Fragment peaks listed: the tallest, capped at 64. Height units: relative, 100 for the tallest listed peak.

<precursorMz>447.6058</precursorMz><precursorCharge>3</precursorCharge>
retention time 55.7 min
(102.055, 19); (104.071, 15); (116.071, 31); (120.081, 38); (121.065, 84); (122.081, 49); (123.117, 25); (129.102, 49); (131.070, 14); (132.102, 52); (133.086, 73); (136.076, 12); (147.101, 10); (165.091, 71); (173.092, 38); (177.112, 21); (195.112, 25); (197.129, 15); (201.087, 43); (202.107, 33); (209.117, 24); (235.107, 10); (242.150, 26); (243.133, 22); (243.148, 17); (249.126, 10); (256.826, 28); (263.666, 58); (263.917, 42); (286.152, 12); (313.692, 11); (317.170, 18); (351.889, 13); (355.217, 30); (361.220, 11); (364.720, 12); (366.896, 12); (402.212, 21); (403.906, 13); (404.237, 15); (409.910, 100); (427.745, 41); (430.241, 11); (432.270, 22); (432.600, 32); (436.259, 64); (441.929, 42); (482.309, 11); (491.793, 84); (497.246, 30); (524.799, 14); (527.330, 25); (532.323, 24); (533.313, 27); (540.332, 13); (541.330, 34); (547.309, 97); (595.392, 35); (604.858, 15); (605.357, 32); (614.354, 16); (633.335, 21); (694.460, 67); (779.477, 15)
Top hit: RERELLGKVQL
How sure: confident
Alternatives: none found
PTMs: none | Elemental formula: C58H105N19O17 | Calculated monoisotopic mass: 1339.7936 Da | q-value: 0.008 | Protein match: Extended synaptotagmin-1 (ESYT1, Q9BSJ8) | Protein positions: 1068-1078 | Neutral mass: 1339.796 Da
Peak identities:
(102.055, 19) [imm E]; (104.071, 15) [?]; (116.071, 31) [?]; (120.081, 38) [?]; (121.065, 84) [?]; (122.081, 49) [?]; (123.117, 25) [?]; (129.102, 49) [?]; (131.070, 14) [?]; (132.102, 52) [y1]; (133.086, 73) [?]; (136.076, 12) [?]; (147.101, 10) [?]; (165.091, 71) [?]; (173.092, 38) [?]; (177.112, 21) [?]; (195.112, 25) [?]; (197.129, 15) [?]; (201.087, 43) [?]; (202.107, 33) [?]; (209.117, 24) [?]; (235.107, 10) [?]; (242.150, 26) [y2-H2O]; (243.133, 22) [y2-NH3]; (243.148, 17) [?]; (249.126, 10) [?]; (256.826, 28) [?]; (263.666, 58) [?]; (263.917, 42) [?]; (286.152, 12) [b2]; (313.692, 11) [?]; (317.170, 18) [?]; (351.889, 13) [?]; (355.217, 30) [?]; (361.220, 11) [?]; (364.720, 12) [?]; (366.896, 12) [?]; (402.212, 21) [?]; (403.906, 13) [?]; (404.237, 15) [?]; (409.910, 100) [?]; (427.745, 41) [b7++]; (430.241, 11) [?]; (432.270, 22) [?]; (432.600, 32) [?]; (436.259, 64) [?]; (441.929, 42) [precursor-NH3+++]; (482.309, 11) [?]; (491.793, 84) [b8++]; (497.246, 30) [?]; (524.799, 14) [?]; (527.330, 25) [?]; (532.323, 24) [b9-H2O++]; (533.313, 27) [?]; (540.332, 13) [?]; (541.330, 34) [b9++]; (547.309, 97) [?]; (595.392, 35) [?]; (604.858, 15) [?]; (605.357, 32) [b10++]; (614.354, 16) [?]; (633.335, 21) [?]; (694.460, 67) [?]; (779.477, 15) [?]

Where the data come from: Sample organism: Homo sapiens. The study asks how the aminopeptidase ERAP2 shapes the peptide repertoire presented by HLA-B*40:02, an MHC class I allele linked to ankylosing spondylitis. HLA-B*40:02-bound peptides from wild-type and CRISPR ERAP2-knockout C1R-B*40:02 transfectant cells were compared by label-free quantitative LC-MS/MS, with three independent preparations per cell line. Conditions of this sample: strain: HMy2.C1R transfected with HLA-B*40:02; material: B lymphoblastoid cells; extract: HLA class I-bound peptides (W6/32 immunoaffinity, acid elution). Digestion protocol: none (no protease). Tandem mass spectra were obtained on Q Exactive by means of HCD fragmentation.